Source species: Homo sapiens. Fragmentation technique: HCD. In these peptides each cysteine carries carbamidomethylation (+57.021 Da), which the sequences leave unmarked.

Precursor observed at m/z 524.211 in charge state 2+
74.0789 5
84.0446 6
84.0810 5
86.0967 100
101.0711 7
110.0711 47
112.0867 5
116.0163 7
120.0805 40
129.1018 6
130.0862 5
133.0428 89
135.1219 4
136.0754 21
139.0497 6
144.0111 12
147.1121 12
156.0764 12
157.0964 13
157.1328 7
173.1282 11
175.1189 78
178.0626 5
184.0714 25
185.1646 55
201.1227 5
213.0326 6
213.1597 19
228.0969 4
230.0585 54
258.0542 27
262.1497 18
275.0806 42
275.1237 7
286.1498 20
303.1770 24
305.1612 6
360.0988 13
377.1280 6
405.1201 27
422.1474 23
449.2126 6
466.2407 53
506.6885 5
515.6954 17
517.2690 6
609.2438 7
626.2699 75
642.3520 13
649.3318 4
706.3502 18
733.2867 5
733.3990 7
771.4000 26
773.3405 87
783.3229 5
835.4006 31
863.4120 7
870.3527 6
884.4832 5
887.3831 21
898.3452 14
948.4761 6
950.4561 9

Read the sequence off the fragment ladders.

The neutral mass of the precursor (m/z 524.211, 2+) is 1046.407 Da.

The y ladder begins at 19.018 (water plus a proton) and is read from the C-terminus:
y1 175.1189: +156.1011 = R
y2 303.1770: +128.0581 = Q
y3 466.2407: +163.0637 = Y
y4 626.2699: +160.0292 = C(+57.02)
y5 773.3405: +147.0706 = F
y6 887.3831: +114.0426 = N
The whole peptide (MH+) lies 160.03 above the last y ion, matching C(+57.02)

We read the b series from the N-terminus, starting from a proton (1.007):
b2 275.0806: +274.0733 = a gap that fits C(+57.02) + N (order open)
b3 422.1474: +147.0668 = F

The matched peptide is CNFCYQR, calculated mass 1046.406 Da.

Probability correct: 0.99
Labelled peaks:
175.1189  y1
303.1770  y2
466.2407  y3
626.2699  y4
773.3405  y5
887.3831  y6
275.0806  b2
422.1474  b3
286.1498  y2-NH3
449.2126  y3-NH3
609.2438  y4-NH3
870.3527  y6-NH3
258.0542  b2-NH3
405.1201  b3-NH3
133.0428  a1
515.6954  p-NH3(2+)
84.0446  immonium Q-NH3
101.0711  immonium Q
112.0867  immonium R-NH3
120.0805  immonium F
136.0754  immonium Y